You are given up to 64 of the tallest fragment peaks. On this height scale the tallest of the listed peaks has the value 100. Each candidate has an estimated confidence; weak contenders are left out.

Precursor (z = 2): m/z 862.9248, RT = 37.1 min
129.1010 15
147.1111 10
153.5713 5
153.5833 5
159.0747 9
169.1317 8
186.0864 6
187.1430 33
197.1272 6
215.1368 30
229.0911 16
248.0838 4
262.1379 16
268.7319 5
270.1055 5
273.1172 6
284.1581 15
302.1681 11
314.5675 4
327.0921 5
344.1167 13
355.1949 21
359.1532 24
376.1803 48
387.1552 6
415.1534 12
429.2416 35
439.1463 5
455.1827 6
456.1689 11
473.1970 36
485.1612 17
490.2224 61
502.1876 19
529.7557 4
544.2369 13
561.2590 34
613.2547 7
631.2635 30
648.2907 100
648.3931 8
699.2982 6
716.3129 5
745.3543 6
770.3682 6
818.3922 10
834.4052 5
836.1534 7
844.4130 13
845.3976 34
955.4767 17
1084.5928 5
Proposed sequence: ATDPVTGQPLSNDPGQK
How sure: fairly confident
Mods: none; Formula: C72H117N21O28; Source protein: Uncharacterized protein (NITMOv2_4107, A0A0K2GI11); Location: 38-54; Taxon: Nitrospira moscoviensis; Neutral mass: 1723.835 Da; Residues whose order the peaks leave open: A1-Q8, P9-L10, S11-D13, P14-Q16
Interpreted peaks:
129.1010 15 y1-H2O
147.1111 10 y1
153.5713 5 ?
153.5833 5 ?
159.0747 9 ?
169.1317 8 ?
186.0864 6 ?
187.1430 33 ?
197.1272 6 ?
215.1368 30 ?
229.0911 16 ?
248.0838 4 ?
262.1379 16 ?
268.7319 5 ?
270.1055 5 b3-H2O
273.1172 6 ?
284.1581 15 ?
302.1681 11 ?
314.5675 4 ?
327.0921 5 ?
344.1167 13 ?
355.1949 21 ?
359.1532 24 ?
376.1803 48 ?
387.1552 6 ?
415.1534 12 ?
429.2416 35 y4
439.1463 5 ?
455.1827 6 ?
456.1689 11 ?
473.1970 36 ?
485.1612 17 ?
490.2224 61 ?
502.1876 19 ?
529.7557 4 ?
544.2369 13 ?
561.2590 34 ?
613.2547 7 ?
631.2635 30 ?
648.2907 100 ?
648.3931 8 ?
699.2982 6 ?
716.3129 5 ?
745.3543 6 y7
770.3682 6 b8
818.3922 10 y16-H2O 2+
834.4052 5 ?
836.1534 7 ?
844.4130 13 ?
845.3976 34 ?
955.4767 17 y9
1084.5928 5 ?

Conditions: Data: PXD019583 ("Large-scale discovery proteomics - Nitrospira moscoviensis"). Organism of origin: Nitrospira moscoviensis. Sample conditions: run type: fraction series; strain: M-1; genome: NZ_CP011801.1; material: cells; medium: NOB mineral salts medium with nitrite; setting: membrane bioreactor, steady state; extract: soluble protein fraction, high pH reversed-phase fractionated; fraction: high pH fraction 2. Proteins were subjected to digestion with trypsin. Which instrument? Q Exactive.